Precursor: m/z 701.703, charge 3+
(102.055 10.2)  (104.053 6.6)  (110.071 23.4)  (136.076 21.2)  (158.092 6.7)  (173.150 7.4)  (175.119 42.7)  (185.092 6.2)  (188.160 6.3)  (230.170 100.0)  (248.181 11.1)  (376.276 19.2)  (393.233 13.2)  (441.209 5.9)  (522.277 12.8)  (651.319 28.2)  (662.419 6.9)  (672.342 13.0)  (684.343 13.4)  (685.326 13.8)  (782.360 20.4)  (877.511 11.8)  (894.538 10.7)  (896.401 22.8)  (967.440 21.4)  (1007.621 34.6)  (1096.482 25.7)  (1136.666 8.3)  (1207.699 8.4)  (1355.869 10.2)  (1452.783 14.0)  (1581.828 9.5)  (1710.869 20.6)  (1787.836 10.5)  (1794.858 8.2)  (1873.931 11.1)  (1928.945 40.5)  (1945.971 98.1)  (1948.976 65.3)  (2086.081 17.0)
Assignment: (+229.16)-YEEMNAEISQFK(+229.16)R (0.99)
Chemical formula: C87[13C]8H149N21[15N]2O28S
Theoretical neutral mass: 2102.0872 Da
Share of listed intensity explained: 55%
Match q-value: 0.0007
Protein: Guanylate-binding protein 6 (GBP6, Q6ZN66)
Residues: 568-580
Protein's organism: Homo sapiens
Neutral mass: 2102.087 Da
Stretches of unproven order: S9-K12
Fragment ions: 230.170: cleaved tag, 175.119: y_1, 1007.621: y_6, 651.319: b_3, 1096.482: b_7, 896.401: b_5, 967.440: b_6, 136.076: Imm-Y, 1710.869: y_12, 782.360: b_4, 1452.783: y_10, 393.233: b_1, 522.277: b_2, 877.511: y_5-17, 894.538: y_5, 102.055: Imm-E, 1581.828: y_11, 1207.699: y_8, 1136.666: y_7, 662.419: y_3-17, 158.092: y_1-17, 104.053: Imm-M

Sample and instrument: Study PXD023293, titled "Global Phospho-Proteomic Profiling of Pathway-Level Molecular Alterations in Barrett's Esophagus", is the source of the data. The biological material was derived from Homo sapiens. The sample: material: esophageal biopsy; multiplexed: Barrett's esophagus, paired adjacent normal and non-Barrett's control biopsies. Digested with trypsin. Instrument = Q Exactive HF-X. Charge deconvolution was applied to those fragments whose charge was readable.